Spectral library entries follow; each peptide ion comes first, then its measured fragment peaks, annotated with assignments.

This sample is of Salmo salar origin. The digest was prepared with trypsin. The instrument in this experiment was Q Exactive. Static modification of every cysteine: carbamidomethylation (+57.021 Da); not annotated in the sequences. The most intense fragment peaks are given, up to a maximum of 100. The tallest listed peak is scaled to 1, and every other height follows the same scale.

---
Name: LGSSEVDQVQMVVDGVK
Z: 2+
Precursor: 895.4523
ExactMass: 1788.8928
mz: [187.144, 215.139, 233.128, 258.144, 261.123, 286.176, 303.202, 332.160, 343.161, 361.135, 418.228, 427.128, 438.196, 456.207, 461.201, 517.300, 532.241, 573.278, 585.208, 590.243, 616.364, 657.357, 661.283, 682.324, 701.328, 747.407, 753.309, 845.387, 858.439, 865.960, 875.466, 878.391, 881.404, 974.547, 992.431, 1010.443, 1027.475, 1069.645, 1078.631, 1085.590, 1102.594, 1121.486, 1138.503, 1174.506, 1200.616, 1209.529, 1217.621, 1228.647, 1269.558, 1299.684, 1316.684, 1320.578, 1337.577, 1416.607, 1434.620, 1445.738, 1456.757, 1532.743, 1576.715]
intensity: [0.78, 1.00, 0.32, 0.17, 0.18, 0.87, 0.34, 0.17, 0.12, 0.09, 0.27, 0.11, 0.11, 0.13, 0.16, 0.31, 0.07, 0.07, 0.08, 0.20, 0.19, 0.10, 0.07, 0.15, 0.11, 0.29, 0.17, 0.11, 0.19, 0.16, 0.32, 0.07, 0.12, 0.25, 0.18, 0.12, 0.06, 0.42, 0.17, 0.09, 0.15, 0.02, 0.20, 0.11, 0.04, 0.02, 0.43, 0.04, 0.09, 0.04, 0.21, 0.02, 0.02, 0.02, 0.18, 0.06, 0.06, 0.02, 0.02]
label: [null, null, null, "b3", null, "y3-NH3", "y3", null, "internal-VDQ", "internal-GSSE", "y4", null, null, "b5-H2O", null, "y5", null, "b6", null, null, "y6", null, null, null, null, "y7", null, null, "y8-NH3", null, "y8", null, null, "y9", null, null, null, null, null, null, "y10", null, null, null, null, null, "y11", null, null, null, "y12", null, null, null, null, "y13", null, "y14", null]
Confidence: 99%

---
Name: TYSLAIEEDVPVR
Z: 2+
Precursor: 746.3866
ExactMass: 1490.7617
mz: [173.128, 175.119, 201.123, 210.025, 237.123, 265.118, 300.956, 334.140, 346.180, 352.150, 354.214, 371.240, 405.177, 447.224, 470.307, 518.261, 536.269, 585.337, 647.552, 704.366, 714.378, 757.360, 825.403, 843.421, 886.372, 890.442, 956.505, 982.464, 1027.542, 1130.441, 1140.630, 1227.655]
intensity: [0.12, 0.19, 0.16, 0.37, 1.00, 0.40, 0.04, 0.47, 0.08, 0.19, 0.19, 0.39, 0.04, 0.04, 0.93, 0.05, 0.04, 0.18, 0.03, 0.05, 0.25, 0.04, 0.09, 0.67, 0.05, 0.03, 0.71, 0.03, 0.71, 0.03, 0.14, 0.48]
label: ["internal-SL-CO", "y1", "internal-SL", null, "a2", "b2", null, "b3-H2O", null, "b3", "y3-NH3", "y3", null, "b4-H2O", "y4", "b5-H2O", "b5", "y5", null, null, "y6", null, "y7-H2O", "y7", null, null, "y8", null, "y9", null, "y10", "y11"]
Confidence: 99%

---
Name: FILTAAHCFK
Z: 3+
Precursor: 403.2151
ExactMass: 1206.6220
mz: [173.092, 178.053, 187.144, 197.129, 199.181, 202.108, 210.025, 215.139, 233.165, 280.141, 294.181, 296.139, 298.097, 308.106, 331.657, 353.194, 367.176, 369.134, 381.186, 417.701, 427.156, 440.171, 454.212, 474.240, 513.222, 541.219, 559.242, 560.269, 587.240, 591.270, 662.307, 688.287, 692.371, 706.303, 715.334, 733.344, 816.379, 834.393, 844.374, 947.481]
intensity: [0.14, 0.15, 0.30, 0.22, 0.22, 0.19, 0.28, 0.12, 1.00, 0.13, 0.08, 0.19, 0.27, 0.06, 0.13, 0.09, 0.16, 0.16, 0.09, 0.20, 0.06, 0.13, 0.54, 0.08, 0.05, 0.10, 0.02, 0.06, 0.08, 0.44, 0.42, 0.06, 0.02, 0.02, 0.02, 0.53, 0.02, 0.44, 0.05, 0.04]
label: ["internal-TA", null, "internal-LT-CO", "internal-LT-H2O", null, null, null, "internal-LT", "a2", "internal-AAH", "y2", "y4²⁺", "internal-HC", "internal-CF", "y5²⁺", null, "y6²⁺", "internal-AHC", "internal-TAAH", "y7²⁺", null, "internal-AAHC", "y3", "y8²⁺", null, null, null, null, null, "y4", "y5", null, null, null, null, "y6", "y7-H2O", "y7", null, "y8"]
Confidence: 99%